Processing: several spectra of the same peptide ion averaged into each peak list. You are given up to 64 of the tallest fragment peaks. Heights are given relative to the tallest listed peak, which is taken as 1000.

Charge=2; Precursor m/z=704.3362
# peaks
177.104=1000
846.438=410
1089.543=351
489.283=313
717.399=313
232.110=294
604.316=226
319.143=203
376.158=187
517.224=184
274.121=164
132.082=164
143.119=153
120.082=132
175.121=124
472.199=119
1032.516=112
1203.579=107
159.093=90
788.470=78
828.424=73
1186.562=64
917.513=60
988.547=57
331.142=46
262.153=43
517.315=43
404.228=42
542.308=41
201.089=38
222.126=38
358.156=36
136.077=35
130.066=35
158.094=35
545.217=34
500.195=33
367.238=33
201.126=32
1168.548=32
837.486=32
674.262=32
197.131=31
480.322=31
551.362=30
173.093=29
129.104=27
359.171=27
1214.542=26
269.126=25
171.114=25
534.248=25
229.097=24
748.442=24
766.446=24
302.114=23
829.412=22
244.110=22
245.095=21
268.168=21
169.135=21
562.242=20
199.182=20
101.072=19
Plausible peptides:
1) (cam)-FNGWELDINSR | very strong, 99%
Calculated monoisotopic mass: 1406.6579 Da
Share of listed intensity explained: 63%
From protein: Aerobic respiration control protein ArcA (arcA, P0A9Q1)
Location: 139-149
Protein's organism: Escherichia coli
Residues whose order the peaks leave open: I8-N9
Fragment annotation: Imm-F at 120.08; y1-NH3 at 158.09; Imm-W at 159.09; y1 at 175.12; a1 at 177.10; int(GW) at 244.11; y2 at 262.15; b2-NH3 at 302.11; b2 at 319.14; b3-H2O at 358.16; y3-NH3 at 359.17; b3 at 376.16; y4 at 489.28; a4 at 534.25; b4-NH3 at 545.22; b4 at 562.24; y5 at 604.32; b5-NH3 at 674.26; y6 at 717.40; y7-H2O at 828.42; y7-NH3 at 829.41; y7 at 846.44; y9 at 1089.54; y10-NH3 at 1186.56; y10 at 1203.58

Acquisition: The sample originates from Escherichia coli. The technique used to fragment the peptides was HCD.